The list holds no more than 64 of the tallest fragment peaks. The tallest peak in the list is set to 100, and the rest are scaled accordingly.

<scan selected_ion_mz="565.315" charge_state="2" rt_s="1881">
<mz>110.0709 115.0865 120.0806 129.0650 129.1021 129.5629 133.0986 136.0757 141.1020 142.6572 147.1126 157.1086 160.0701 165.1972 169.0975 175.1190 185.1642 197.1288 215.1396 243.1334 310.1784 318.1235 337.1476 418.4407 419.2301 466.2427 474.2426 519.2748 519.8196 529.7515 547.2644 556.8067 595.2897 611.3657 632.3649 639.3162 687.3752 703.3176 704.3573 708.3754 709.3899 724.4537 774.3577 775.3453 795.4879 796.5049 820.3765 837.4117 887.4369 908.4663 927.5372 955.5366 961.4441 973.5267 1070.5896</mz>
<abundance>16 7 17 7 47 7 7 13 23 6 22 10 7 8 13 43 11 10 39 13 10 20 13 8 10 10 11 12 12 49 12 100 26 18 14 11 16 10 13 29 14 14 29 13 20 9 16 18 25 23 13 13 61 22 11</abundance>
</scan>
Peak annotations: 157.1086 y1-H2O; 175.1190 y1; 318.1235 y2-NH3; 519.2748 y4; 556.8067 parent-NH3++; 611.3657 b6; 632.3649 y5; 724.4537 b7; 795.4879 b8; 955.5366 b9; 973.5267 y9
Candidate: RGGNIILAC[+57.0215]R (confidence 99%)
Share of listed intensity explained: 28% | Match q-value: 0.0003 | Source protein: Retinol dehydrogenase 13 (RDH13, Q8NBN7) | Measured neutral mass: 1128.615 Da | Stretches of unproven order: G2-I5

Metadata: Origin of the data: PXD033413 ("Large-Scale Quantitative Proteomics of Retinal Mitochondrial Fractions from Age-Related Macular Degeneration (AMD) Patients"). Source organism: Homo sapiens. Experimental condition: material: retinal pigment epithelium, organelle-enriched fraction; clinical group: early AMD (Minnesota Grading System stage 2). Enzyme: trypsin. MS/MS acquired on Orbitrap Fusion Lumos.